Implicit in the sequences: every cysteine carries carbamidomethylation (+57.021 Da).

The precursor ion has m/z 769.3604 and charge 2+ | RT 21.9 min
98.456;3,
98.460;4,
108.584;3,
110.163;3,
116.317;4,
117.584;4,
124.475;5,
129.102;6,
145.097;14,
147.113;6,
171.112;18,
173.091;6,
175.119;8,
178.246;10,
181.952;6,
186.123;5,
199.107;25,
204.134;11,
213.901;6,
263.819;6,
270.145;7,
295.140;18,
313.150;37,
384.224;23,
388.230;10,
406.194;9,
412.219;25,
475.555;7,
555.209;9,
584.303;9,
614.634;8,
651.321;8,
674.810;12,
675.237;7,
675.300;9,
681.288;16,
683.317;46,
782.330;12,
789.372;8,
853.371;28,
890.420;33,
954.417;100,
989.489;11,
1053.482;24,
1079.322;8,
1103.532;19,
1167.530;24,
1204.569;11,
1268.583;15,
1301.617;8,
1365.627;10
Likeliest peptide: TAPTNVTATM[Oxidation]QSDGK
Estimated confidence: high
Modified residues: oxidation on M10 | Formula: C61H104N18O26S | Calculated monoisotopic mass: 1536.7090 Da | Precursor mass error: -1.8 ppm | Intensity explained: 78% | Backbone bonds with an ion: 11 of 14 | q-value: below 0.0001 | Protein match: Adhesin (CUB97_05085, A0A2M8M8Y7) | Residues: 731-745 | Organism: Prevotella intermedia | Precursor neutral mass: 1536.706 Da
What each peak is: 147.113 [y1 +K], 204.134 [y2 +G], 406.194 [y4 +SD], 681.288 [y6 +M[Oxidation]Q], 782.330 [y7 +T], 853.371 [y8 +A], 954.417 [y9 +T], 1053.482 [y10 +V], 1167.530 [y11 +N], 1268.583 [y12 +T], 1365.627 [y13 +P], 683.317 [y13^2], 173.091 [b2 +TA], 270.145 [b3 +P], 584.303 [b6 +TNV], 129.102 [y1-H2O], 186.123 [y2-H2O], 789.372 [y8-CH4SO], 890.420 [y9-CH4SO], 989.489 [y10-CH4SO], 1103.532 [y11-CH4SO], 651.321 [y13-CH4SO^2], 674.810 [y13-NH3^2], 145.097 [a2], 171.112 [int(PT-CO)], 199.107 [int(PT)], 295.140 [int(PTN-H2O)], 313.150 [int(PTN)], 412.219 [int(PTNV)]

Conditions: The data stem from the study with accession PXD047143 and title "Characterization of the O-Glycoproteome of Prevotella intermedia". The sample was sourced from Prevotella intermedia ATCC 25611 = DSM 20706. Experimental condition: strain: ATCC 25611. Peptides were produced with trypsin as the protease. Data acquired on Orbitrap Fusion Lumos.